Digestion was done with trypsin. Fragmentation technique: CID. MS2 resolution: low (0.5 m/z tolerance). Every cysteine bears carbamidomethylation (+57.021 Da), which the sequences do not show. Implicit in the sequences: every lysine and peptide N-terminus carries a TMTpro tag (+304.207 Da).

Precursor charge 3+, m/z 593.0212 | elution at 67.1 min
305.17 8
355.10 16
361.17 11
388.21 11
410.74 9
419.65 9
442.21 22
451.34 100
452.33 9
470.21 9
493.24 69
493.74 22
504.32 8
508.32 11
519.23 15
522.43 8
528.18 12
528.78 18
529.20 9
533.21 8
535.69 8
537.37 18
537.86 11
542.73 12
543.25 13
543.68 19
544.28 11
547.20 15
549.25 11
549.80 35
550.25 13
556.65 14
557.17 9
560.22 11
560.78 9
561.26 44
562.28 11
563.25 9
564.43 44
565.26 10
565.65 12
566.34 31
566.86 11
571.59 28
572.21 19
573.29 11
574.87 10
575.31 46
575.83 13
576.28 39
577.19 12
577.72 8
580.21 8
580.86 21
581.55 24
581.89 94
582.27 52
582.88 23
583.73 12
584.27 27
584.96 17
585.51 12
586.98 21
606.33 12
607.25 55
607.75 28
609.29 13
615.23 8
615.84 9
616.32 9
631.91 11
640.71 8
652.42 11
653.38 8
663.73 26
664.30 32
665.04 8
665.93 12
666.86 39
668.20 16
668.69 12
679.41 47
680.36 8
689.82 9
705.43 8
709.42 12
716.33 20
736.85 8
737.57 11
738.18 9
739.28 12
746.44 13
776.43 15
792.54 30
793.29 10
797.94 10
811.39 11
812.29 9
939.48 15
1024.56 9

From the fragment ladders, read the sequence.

Neutral precursor mass: 1776.042 Da, from m/z 593.0212 at charge 3+.

y ions, from the C-terminus, starting at water plus a proton (19.018):
y1 451.34: +432.32 = K(+304.21)
y2 564.43: +113.09 = L/I
y3 679.41: +114.98 = D
y4 792.54: +113.13 = L/I
y5 939.48: +146.94 = a gap consistent with F, or M(+15.99)
From the final y ion to the whole peptide (MH+): 837.57 = perhaps K(+304.21) + T, after taking off the terminal +304.21 (order unknown)

The b series is read from the N-terminus and starts from a proton (1.007):
b1 442.21: +441.20 = H with the terminal +304.21
b3 652.42: +210.21 = perhaps L/I + P (order unknown)

Across the two ladders, b 652.42 to the complement of y 939.48: 186.16 = perhaps W, or A + D, or E + G, or S + V (order unknown)

Combined: H<210.21><186.16><146.94>LDLK. These steps give only the mass of each gap. Each L may be isoleucine.

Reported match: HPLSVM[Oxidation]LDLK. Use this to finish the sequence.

The gap of 210.21 is PL, calculated 210.137.
The gap of 186.16 is SV, calculated 186.100.
The gap of 146.94 is M[Oxidation], calculated 147.035.
Total: 1776.046 Da calculated, 1776.042 Da from the precursor.

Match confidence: 0.99
Ions assigned:
- b1, 442.21
- y1, 451.34
- y1 13C, 452.33
- b6++, 493.24
- b7++, 549.80
- y2, 564.43
- y2 13C, 565.26
- b8++, 607.25
- b3, 652.42
- b9++, 664.30
- y9++, 668.69
- y3, 679.41
- y3 13C, 680.36
- y4, 792.54
- y5, 939.48